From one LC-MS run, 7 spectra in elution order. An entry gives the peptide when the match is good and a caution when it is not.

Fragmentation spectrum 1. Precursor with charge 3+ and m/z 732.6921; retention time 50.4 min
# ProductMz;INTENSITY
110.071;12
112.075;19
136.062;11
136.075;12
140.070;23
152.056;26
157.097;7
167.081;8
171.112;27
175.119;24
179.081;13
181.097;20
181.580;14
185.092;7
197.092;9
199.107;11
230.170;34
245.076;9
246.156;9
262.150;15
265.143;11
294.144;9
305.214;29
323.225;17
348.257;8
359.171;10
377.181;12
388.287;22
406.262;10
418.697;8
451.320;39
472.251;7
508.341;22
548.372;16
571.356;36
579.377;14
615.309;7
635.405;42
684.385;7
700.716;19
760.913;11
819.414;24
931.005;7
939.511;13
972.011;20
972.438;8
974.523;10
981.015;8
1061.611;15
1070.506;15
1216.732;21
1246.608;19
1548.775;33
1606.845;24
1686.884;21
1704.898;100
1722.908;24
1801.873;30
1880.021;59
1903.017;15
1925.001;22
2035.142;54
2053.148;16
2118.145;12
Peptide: [Acetyl]-PGPTPSGTNVGSSGRS[Phospho]PSK[TMTpro]
Assignment confidence: tentative, 60%
Alternative assignments: [Acetyl]-PGPT[Phospho]PSGTNVGSSGRSPSK[TMTpro], speculative, 10%; [Acetyl]-PGPTPSGTNVGSS[Phospho]GRSPSK[TMTpro], speculative, 10%; [Acetyl]-PGPTPSGTNVGS[Phospho]SGRSPSK[TMTpro], speculative, 5%
Precursor neutral mass: 2195.054 Da
Peak assignments for the first candidate: {"a1": 112.075, "b1": 140.070, "b2-18": 179.081, "b2": 197.092, "b3": 294.144, "intact tag": 305.214, "b4-18": 377.181, "y1": 451.320, "y3": 635.405, "y9": 1246.608, "y14-98": 1606.845, "y15": 1801.873}

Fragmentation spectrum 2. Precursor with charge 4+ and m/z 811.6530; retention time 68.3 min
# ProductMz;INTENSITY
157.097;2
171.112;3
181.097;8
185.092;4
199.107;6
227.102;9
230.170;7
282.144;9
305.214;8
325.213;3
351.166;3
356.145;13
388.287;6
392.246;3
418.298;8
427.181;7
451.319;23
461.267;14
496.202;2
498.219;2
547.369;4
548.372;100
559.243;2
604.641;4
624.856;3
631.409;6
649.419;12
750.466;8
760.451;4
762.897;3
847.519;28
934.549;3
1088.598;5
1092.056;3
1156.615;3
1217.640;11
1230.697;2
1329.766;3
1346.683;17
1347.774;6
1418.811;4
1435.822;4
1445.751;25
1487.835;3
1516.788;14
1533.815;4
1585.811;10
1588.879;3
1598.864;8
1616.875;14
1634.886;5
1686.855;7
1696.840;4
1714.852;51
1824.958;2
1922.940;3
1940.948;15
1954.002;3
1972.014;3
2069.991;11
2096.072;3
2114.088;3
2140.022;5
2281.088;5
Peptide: [TMTpro]-SS[Phospho]PK[TMTpro]EEVAS[Phospho]EPEEAASPTTPK[TMTpro]
Assignment confidence: good, 95%
Elemental formula: C115[13C]21H224N26[15N]6O53P2 | Theoretical neutral mass: 3242.5818 Da | Precursor mass error: +0.3 ppm | Precursor neutral mass: 3242.583 Da | Order taken from the database: P3-K4, S9-A15
Peak assignments: {"int. SP-28": 157.097, "int. VA": 171.112, "int. PT-18": 181.097, "int. SP": 185.092, "int. PT": 199.107, "int. EP": 227.102, "intact tag": 305.214, "y3^2": 325.213, "int. EPE": 356.145, "b1": 392.246, "int. PEEA": 427.181, "y1": 451.319, "b2-98": 461.267, "int. PEEAA": 498.219, "y2": 548.372, "b2": 559.243, "b6-98^2": 624.856, "y3-18": 631.409, "y3": 649.419, "y4": 750.466, "y5": 847.519, "y6": 934.549, "b4": 1088.598, "b5": 1217.640, "b6": 1346.683, "b7-98": 1347.774, "b8-98": 1418.811, "b7": 1445.751, "b8": 1516.788, "b9-98": 1585.811, "b10-98": 1714.852, "b12-98": 1940.948, "b13-98": 2069.991}

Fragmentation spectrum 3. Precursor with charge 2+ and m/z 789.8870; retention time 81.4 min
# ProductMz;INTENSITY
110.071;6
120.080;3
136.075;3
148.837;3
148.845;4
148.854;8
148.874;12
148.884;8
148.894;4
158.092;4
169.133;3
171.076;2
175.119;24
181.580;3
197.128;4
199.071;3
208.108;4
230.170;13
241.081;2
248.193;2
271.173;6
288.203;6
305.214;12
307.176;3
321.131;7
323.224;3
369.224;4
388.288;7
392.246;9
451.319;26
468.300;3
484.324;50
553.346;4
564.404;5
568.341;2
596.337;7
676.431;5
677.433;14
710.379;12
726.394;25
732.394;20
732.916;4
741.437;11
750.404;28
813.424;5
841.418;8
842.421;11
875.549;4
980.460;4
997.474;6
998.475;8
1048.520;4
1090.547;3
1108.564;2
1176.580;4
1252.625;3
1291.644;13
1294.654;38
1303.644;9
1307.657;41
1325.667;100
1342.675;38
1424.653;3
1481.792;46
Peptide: [TMTpro]-SGFGGMSS[Phospho]PVIR
Assignment confidence: good, 95%
Elemental formula: C59[13C]7H109N16[15N]2O22PS | Theoretical neutral mass: 1577.7598 Da | Precursor mass error: -0.2 ppm | Precursor neutral mass: 1577.759 Da | Order taken from the database: G2-F3, S7-S8, P9-V10
Peak assignments: {"F immonium": 120.080, "y1-17": 158.092, "y1": 175.119, "y2-17": 271.173, "y2": 288.203, "intact tag": 305.214, "b1": 392.246, "y4": 484.324, "y5-98": 553.346, "a3": 568.341, "b3": 596.337, "b5": 710.379, "a6": 813.424, "b6": 841.418, "b8-98": 997.474}

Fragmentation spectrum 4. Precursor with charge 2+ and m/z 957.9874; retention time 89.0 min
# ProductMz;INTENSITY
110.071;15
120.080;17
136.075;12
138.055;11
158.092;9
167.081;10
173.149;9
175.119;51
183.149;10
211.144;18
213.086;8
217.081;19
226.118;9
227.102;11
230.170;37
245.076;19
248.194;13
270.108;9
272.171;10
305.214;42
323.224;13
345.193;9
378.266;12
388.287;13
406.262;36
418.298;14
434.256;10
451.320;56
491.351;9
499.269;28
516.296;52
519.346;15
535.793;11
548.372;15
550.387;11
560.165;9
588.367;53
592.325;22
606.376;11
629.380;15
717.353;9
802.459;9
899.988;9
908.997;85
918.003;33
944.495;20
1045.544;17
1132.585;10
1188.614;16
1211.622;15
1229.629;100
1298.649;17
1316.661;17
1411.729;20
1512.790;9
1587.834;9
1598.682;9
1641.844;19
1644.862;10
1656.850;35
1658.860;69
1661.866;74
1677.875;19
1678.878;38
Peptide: [TMTpro]-TIS[Phospho]PSTSNNIPLMR
Assignment confidence: good, 95%
Alternative assignments: [TMTpro]-TISPS[Phospho]TSNNIPLMR, speculative, 5%
Elemental formula: C72[13C]7H137N20[15N]2O28PS | Theoretical neutral mass: 1913.9607 Da | Precursor mass error: -0.2 ppm | Precursor neutral mass: 1913.960 Da | Order taken from the database: S7-N9, P11-M13
Peak assignments for the first candidate: {"y1-17": 158.092, "y1": 175.119, "int. IP-28": 183.149, "int. IP": 211.144, "intact tag": 305.214, "a1": 378.266, "b1": 406.262, "a2": 491.351, "y4-17": 499.269, "y4": 516.296, "b2": 519.346, "b3-98": 588.367, "y5": 629.380, "prec-98^2": 908.997, "y8": 944.495, "y9": 1045.544, "y10": 1132.585, "b9-98": 1188.614, "y11-18": 1211.622, "y11": 1229.629, "y12-98": 1298.649, "y13-98": 1411.729}

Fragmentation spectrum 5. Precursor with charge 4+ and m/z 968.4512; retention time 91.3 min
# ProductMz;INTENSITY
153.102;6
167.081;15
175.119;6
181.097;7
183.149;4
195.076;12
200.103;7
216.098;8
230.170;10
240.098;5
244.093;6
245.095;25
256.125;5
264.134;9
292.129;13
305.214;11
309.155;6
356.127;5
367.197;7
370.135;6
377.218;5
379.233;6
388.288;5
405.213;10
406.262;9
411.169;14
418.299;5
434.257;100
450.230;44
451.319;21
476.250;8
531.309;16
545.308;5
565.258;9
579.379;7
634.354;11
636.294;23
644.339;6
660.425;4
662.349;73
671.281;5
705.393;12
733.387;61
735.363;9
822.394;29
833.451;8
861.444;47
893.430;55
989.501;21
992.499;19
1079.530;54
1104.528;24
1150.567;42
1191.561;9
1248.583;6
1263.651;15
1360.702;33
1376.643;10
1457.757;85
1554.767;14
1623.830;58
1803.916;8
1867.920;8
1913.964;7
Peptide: [TMTpro]-EPMAQQDSGQNTSVQPM[Oxidation]PS[Phospho]PPLASVASVADSSTR
Assignment confidence: firm, 98%
Elemental formula: C150[13C]7H258N43[15N]2O62PS2 | Theoretical neutral mass: 3869.7774 Da | Precursor mass error: -0.4 ppm | Precursor neutral mass: 3869.776 Da | Order taken from the database: N11-S19, S31-T33
Peak assignments: {"y1": 175.119, "int. AQ": 200.103, "int. NT": 216.098, "int. QD": 244.093, "int. PM[Oxidation]": 245.095, "intact tag": 305.214, "int. PPLA": 379.233, "a1": 406.262, "b1": 434.257, "y4": 450.230, "b2": 531.309, "y5": 565.258, "a3": 634.354, "y6": 636.294, "b3-18": 644.339, "b3": 662.349, "int. PMAQQD": 671.281, "a4": 705.393, "b4": 733.387, "y7": 735.363, "y8": 822.394, "a5": 833.451, "b5": 861.444, "y9": 893.430, "b6": 989.501, "y10": 992.499, "y11": 1079.530, "b7": 1104.528, "y12": 1150.567, "b8": 1191.561, "b9": 1248.583, "y13": 1263.651, "y14": 1360.702, "b10": 1376.643, "y15": 1457.757, "y17-98": 1623.830, "y19-98": 1867.920}

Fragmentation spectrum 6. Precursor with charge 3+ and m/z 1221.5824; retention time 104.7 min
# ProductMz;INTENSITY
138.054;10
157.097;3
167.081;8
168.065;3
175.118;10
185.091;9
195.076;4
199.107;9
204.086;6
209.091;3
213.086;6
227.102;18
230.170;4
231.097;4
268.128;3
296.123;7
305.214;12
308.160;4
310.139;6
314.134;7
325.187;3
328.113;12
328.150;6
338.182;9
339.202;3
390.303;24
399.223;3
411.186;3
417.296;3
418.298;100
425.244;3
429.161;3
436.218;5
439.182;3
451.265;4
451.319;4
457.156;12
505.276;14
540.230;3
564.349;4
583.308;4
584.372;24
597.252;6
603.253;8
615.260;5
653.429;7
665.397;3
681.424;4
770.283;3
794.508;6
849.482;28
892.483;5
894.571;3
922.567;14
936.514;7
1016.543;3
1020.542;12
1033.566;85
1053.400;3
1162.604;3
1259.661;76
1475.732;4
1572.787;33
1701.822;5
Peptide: [TMTpro]-IPS[Phospho]PLQPETEGTPDDEPSEPEPSPSTLIYR
Assignment confidence: firm, 99%
Elemental formula: C151[13C]7H246N35[15N]2O60P | Theoretical neutral mass: 3661.7249 Da | Precursor mass error: +0.1 ppm | Precursor neutral mass: 3661.725 Da | Order taken from the database: P2-L5, P7-D15, S18-E19, P24-S25
Peak assignments: {"int. PS-28": 157.097, "int. PS-18": 167.081, "y1": 175.118, "int. PS": 185.091, "int. TP": 199.107, "int. PE-18": 209.091, "int. PD": 213.086, "int. PE": 227.102, "int. ET": 231.097, "int. TPD-18": 296.123, "intact tag": 305.214, "int. PET-18": 310.139, "int. TPD": 314.134, "int. PDD": 328.113, "int. PET": 328.150, "y2": 338.182, "int. PLQ": 339.202, "a1": 390.303, "int. PSTL": 399.223, "int. PSEP": 411.186, "b1": 418.298, "y7^2": 425.244, "int. TPDD": 429.161, "y3": 451.265, "int. PDDE": 457.156, "int. PSEPE": 540.230, "y4": 564.349, "int. PSPSTL": 583.308, "b3-98": 584.372, "int. PS[Phospho]PLQ": 603.253, "int. PETEGT": 615.260, "y5": 665.397, "b4-98": 681.424, "b5-98": 794.508, "y7": 849.482, "b5": 892.483, "b6-98": 922.567, "y8": 936.514, "y9-17": 1016.543, "b6": 1020.542, "y9": 1033.566, "y10": 1162.604, "y11": 1259.661, "y13": 1475.732, "y14": 1572.787, "y15": 1701.822}

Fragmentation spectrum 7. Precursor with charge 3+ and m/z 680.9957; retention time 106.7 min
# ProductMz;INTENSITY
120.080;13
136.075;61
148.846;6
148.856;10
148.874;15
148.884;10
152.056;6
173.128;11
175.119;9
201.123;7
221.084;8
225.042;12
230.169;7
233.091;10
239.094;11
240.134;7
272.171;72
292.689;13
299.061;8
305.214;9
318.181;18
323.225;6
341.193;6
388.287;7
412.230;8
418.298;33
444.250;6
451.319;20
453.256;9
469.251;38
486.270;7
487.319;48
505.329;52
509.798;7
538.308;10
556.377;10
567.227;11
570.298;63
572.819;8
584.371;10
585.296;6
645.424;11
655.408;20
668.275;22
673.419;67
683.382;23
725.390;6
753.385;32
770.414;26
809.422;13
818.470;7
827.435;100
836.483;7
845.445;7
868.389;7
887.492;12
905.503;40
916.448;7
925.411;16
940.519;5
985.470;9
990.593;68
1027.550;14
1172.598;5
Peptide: [TMTpro]-LS[Phospho]PAYSLGSLTGAS[Phospho]PR
Assignment confidence: firm, 99%
Elemental formula: C77[13C]7H140N20[15N]2O32P2 | Theoretical neutral mass: 2039.9655 Da | Precursor mass error: -0.1 ppm | Precursor neutral mass: 2039.965 Da | Order taken from the database: P3-A4, S6-L7, S9-L10, G12-S14
Peak assignments: {"Y immonium": 136.075, "int. SL-28": 173.128, "y1": 175.119, "int. SL": 201.123, "y2": 272.171, "intact tag": 305.214, "y3-98": 341.193, "y4-98": 412.230, "b1": 418.298, "y5-98": 469.251, "b2-98": 487.319, "y5": 567.227, "y6-98": 570.298, "b3-98": 584.371, "b2": 585.296, "b4-98": 655.408, "y6": 668.275, "y7-98": 683.382, "a4": 725.390, "b4": 753.385, "y8-98": 770.414, "b5-98": 818.470, "y9-98": 827.435, "y8": 868.389, "b6-98": 905.503, "b5": 916.448, "y9": 925.411, "y10-98": 940.519, "b6-18": 985.470, "y11-98": 1027.550}

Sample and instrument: The sample originates from Mus musculus. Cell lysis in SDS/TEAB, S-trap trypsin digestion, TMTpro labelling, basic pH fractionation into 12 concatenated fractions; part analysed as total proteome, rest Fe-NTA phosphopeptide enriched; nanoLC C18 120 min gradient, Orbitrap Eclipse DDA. Conditions of this sample: material: chondrocytes; extract: phosphopeptide enriched (Fe-NTA); fraction: 12. The proteins underwent trypsin digestion.